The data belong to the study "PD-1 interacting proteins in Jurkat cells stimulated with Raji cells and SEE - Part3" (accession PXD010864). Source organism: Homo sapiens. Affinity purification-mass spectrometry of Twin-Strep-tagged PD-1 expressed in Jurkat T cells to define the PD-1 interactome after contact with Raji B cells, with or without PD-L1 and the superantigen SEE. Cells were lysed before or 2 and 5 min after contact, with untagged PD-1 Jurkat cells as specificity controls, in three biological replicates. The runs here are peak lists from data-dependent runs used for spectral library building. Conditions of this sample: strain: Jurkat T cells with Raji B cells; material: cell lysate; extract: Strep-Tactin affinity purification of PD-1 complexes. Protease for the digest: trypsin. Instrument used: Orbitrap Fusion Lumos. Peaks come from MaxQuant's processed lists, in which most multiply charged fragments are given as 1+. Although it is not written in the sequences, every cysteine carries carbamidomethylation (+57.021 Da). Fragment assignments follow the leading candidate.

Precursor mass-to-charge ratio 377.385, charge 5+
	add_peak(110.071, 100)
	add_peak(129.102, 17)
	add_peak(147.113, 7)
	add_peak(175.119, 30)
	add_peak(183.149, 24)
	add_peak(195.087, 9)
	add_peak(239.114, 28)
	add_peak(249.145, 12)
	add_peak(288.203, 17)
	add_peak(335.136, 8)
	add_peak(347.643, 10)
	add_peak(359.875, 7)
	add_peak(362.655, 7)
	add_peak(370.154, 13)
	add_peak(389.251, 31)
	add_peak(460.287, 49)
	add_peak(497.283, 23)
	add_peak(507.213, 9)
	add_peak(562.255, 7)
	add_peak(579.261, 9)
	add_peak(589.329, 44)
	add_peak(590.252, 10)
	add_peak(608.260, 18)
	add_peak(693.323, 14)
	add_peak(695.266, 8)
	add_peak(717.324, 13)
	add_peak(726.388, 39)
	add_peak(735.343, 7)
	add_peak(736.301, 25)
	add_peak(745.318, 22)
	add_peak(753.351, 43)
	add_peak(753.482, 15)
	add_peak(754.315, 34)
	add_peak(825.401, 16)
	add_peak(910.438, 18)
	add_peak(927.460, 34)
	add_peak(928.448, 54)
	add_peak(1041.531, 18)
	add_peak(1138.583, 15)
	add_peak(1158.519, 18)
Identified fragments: 110.071 [immonium H] | 175.119 [y1] | 239.114 [b2] | 288.203 [y2] | 370.154 [b3] | 389.251 [y3] | 460.287 [y4] | 507.213 [internal-HMTH] | 579.261 [b10++] | 589.329 [y5] | 590.252 [b5-H2O] | 608.260 [b5] | 717.324 [a6] | 726.388 [y6] | 745.318 [b6] | 910.438 [y8-H2O] | 928.448 [y8] | 1041.531 [y9] | 1138.583 [y10]
Likeliest peptide: THMTHHPISDHEATLR (0.98)
PTMs: none
Elemental formula: C79H123N27O25S
Calculated mass: 1881.8904 Da
Share of listed intensity explained: 61%
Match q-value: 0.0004
Precursor neutral mass: 1881.889 Da
Residues whose order the peaks leave open: T1-H2, T4-H5, S9-D10